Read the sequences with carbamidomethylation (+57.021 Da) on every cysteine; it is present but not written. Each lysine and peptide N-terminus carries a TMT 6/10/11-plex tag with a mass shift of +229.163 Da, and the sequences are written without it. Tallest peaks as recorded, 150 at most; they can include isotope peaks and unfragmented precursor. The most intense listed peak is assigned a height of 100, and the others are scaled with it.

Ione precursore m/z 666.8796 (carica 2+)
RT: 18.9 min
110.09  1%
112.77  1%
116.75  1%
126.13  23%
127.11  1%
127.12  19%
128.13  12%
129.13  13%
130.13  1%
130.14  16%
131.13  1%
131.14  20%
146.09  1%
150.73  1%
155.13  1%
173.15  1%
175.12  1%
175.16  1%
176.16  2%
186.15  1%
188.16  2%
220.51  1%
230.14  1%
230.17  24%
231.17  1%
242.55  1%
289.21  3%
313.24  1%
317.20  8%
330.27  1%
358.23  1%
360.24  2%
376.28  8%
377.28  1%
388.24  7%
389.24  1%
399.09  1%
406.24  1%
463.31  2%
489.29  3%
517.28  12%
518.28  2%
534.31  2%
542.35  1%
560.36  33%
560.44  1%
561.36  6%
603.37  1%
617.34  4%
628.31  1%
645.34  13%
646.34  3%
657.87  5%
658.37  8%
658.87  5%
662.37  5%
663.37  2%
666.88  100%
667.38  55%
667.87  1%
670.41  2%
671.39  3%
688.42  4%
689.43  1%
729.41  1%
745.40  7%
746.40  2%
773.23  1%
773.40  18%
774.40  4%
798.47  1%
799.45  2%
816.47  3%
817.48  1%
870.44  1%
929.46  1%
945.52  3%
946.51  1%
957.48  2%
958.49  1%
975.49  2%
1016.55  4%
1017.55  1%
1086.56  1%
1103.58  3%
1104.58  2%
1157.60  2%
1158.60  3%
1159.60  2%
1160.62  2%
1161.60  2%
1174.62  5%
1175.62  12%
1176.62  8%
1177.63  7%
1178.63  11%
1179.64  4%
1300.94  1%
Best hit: SAEQQPSK
Conf.: 0.99
Modifications: only the fixed ones
Chemical formula: C51[13C]8H99N13[15N]2O19
Monoisotopic mass: 1331.7451 Da
Precursor mass error: -0.3 ppm
Cleavages seen: 7 of 7
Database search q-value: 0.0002
Protein: MKIAA3013 protein (Scaf11, Q6ZPE9)
Residues: 1161-1168
Precursor neutral mass: 1331.745 Da
Order not fixed by the main ion series: none
Fragment annotation:
mz,ion
666.88,p(2+)
667.38,p(2+) M+1
560.36,y3
230.17,cleaved tag
126.13,reporter
131.14,reporter
127.12,reporter
773.40,b5
130.14,reporter
645.34,b4
129.13,reporter
517.28,b3
128.13,reporter
317.20,b1
376.28,y1
658.37,p-17(2+)
388.24,b2
745.40,a5
561.36,y3 M+1
658.87,p-17(2+) M+1
657.87,p-18(2+)
1016.55,y7
774.40,b5 M+1
688.42,y4
617.34,a4
489.29,a3
671.39,y4-17
816.47,y5
646.34,b4 M+1
945.52,y6
289.21,a1
463.31,y2
360.24,a2
799.45,y5-17
957.48,b7
670.41,y4-18
746.40,a5 M+1
518.28,b3 M+1
1017.55,y7 M+1
231.17,cleaved tag M+1
798.47,y5-18
130.13,reporter
817.48,y5 M+1
946.51,y6 M+1
542.35,y3-18
958.49,b7 M+1
377.28,y1 M+1
628.31,b4-17
389.24,b2 M+1

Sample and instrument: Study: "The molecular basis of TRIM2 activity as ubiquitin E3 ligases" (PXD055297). Species listed for the study: Homo sapiens and Mus musculus. Experimental condition: method: TMT isobaric labelling, high pH reversed-phase fractionation, nanoLC-MS/MS DDA; fraction: fraction 7. Digest: trypsin. Fragmentation was carried out by HCD.